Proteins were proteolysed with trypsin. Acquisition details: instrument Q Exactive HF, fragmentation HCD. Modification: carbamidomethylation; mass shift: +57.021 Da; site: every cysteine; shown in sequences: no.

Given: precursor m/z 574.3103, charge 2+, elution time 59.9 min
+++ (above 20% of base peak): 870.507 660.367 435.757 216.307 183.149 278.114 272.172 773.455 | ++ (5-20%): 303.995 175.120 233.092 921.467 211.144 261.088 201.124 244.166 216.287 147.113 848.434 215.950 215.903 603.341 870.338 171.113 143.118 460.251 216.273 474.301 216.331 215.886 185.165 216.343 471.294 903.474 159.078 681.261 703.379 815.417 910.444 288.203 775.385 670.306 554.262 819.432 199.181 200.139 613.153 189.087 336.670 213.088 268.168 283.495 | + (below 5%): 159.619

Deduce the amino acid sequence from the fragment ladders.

The neutral mass of the precursor (m/z 574.3103, 2+) is 1146.606 Da.

y fragments, read from the C-terminus, starting with one water and one proton (19.018):
y1 175.120: +156.102 = R
y2 288.203: +113.083 = L/I
y(n) 474.301: +186.098 = a gap that could be W, or S + V
y(n) 603.341: +129.040 = E
y(n) 660.367: +57.026 = G
y(n) 773.455: +113.088 = L/I
y(n) 870.507: +97.052 = P
From the final y ion to the whole peptide (MH+): 277.11 = a gap that could be N + Y

That gives <gap 277.11>PLGE<gap 186.098>LR; these steps do not settle the rest. Read L as L or I.

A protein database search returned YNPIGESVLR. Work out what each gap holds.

YN accounts for the 277.11 gap (calc. 277.106).
SV accounts for the 186.098 gap (calc. 186.100).
Whole peptide: calculated 1146.603 Da, measured 1146.606.

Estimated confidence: secure
Assigned peaks: int. IG-CO (143.118) | int. IG (171.113) | y(1) (175.120) | int. PI-CO (183.149) | int. PI (211.144) | b(2)-NH3 (261.088) | int. PIG (268.168) | b(2) (278.114) | y(2) (288.203) | y(8)^2 (435.757) | y(4) (474.301) | y(5) (603.341) | y(6) (660.367) | y(7) (773.455) | y(8) (870.507)